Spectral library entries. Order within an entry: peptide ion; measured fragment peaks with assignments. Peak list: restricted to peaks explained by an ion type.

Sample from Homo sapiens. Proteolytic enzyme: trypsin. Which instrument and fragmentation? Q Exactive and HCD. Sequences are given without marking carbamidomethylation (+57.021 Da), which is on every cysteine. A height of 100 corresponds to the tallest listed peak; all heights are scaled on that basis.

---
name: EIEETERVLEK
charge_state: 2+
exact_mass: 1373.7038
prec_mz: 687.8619
data:
- [1228.610, 20, "b10"]
- [1210.598, 11, "b10-H2O"]
- [1132.588, 63, "y9"]
- [1114.587, 13, "y9-H2O"]
- [1099.563, 16, "b9"]
- [1081.560, 9, "b9-H2O"]
- [1071.570, 9, "a9"]
- [1003.545, 31, "y8"]
- [986.487, 20, "b8"]
- [985.540, 6, "y8-H2O"]
- [968.473, 10, "b8-H2O"]
- [958.489, 6, "a8"]
- [887.416, 7, "b7"]
- [874.502, 28, "y7"]
- [869.399, 8, "b7-H2O"]
- [856.498, 4, "y7-H2O"]
- [773.453, 10, "y6"]
- [678.856, 45, "precursor-H2O++"]
- [644.412, 11, "y5"]
- [623.341, 8, "y10++"]
- [566.798, 21, "y9++"]
- [557.793, 5, "y9-H2O++"]
- [502.279, 6, "y8++"]
- [389.242, 8, "y3"]
- [372.177, 5, "b3"]
- [354.168, 9, "b3-H2O"]
- [276.156, 18, "y2"]
- [259.093, 10, "internal EE"]
- [258.146, 23, "y2-H2O"]
- [243.135, 23, "b2"]
- [241.083, 6, "internal EE-H2O"]
- [225.124, 15, "b2-H2O"]
- [215.140, 100, "a2"]
- [147.113, 24, "y1"]
- [130.087, 15, "y1-NH3"]
- [129.103, 16, "y1-H2O"]
ID confidence: confident, 99%